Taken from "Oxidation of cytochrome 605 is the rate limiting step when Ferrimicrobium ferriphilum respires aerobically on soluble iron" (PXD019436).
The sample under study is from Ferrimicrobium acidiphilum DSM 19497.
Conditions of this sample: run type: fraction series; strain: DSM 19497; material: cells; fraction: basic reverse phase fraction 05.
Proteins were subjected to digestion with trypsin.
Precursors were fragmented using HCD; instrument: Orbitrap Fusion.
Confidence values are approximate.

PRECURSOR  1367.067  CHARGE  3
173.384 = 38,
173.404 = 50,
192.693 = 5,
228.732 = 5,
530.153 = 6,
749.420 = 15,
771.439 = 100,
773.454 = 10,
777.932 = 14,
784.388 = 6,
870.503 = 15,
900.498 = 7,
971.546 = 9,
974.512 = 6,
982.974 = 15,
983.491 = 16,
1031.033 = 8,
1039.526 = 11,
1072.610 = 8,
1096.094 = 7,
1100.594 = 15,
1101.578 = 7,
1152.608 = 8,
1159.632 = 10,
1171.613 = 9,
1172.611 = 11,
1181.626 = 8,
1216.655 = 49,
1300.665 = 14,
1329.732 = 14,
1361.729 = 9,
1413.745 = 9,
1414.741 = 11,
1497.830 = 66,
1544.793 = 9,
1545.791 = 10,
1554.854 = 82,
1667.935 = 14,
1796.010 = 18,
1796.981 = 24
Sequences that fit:
1. TAEVLKDETLAELMSFDAILLGAIGPAIGSTTVPSGILER, probability 90%
Mods: none
Chemical formula: C182H304N44O60S
Species: Ferrimicrobium acidiphilum
Precursor neutral mass: 4098.179 Da
Marked peaks:
- 771.439: y7
- 870.503: y8
- 971.546: y9
- 1072.610: y10
- 1159.632: y11
- 1216.655: y12
- 1329.732: y13
- 1497.830: y15
- 749.420: y15++
- 1554.854: y16
- 777.932: y16++
- 1667.935: y17
- 1796.010: y19
- 1100.594: b10
- 1171.613: b11
- 1300.665: b12
- 1413.745: b13
- 1544.793: b14
- 982.974: b18++
- 1039.526: b19++
- 1152.608: b21++
- 1172.611: b22-NH3++
- 1414.741: b13 isotope
- 1545.791: b14 isotope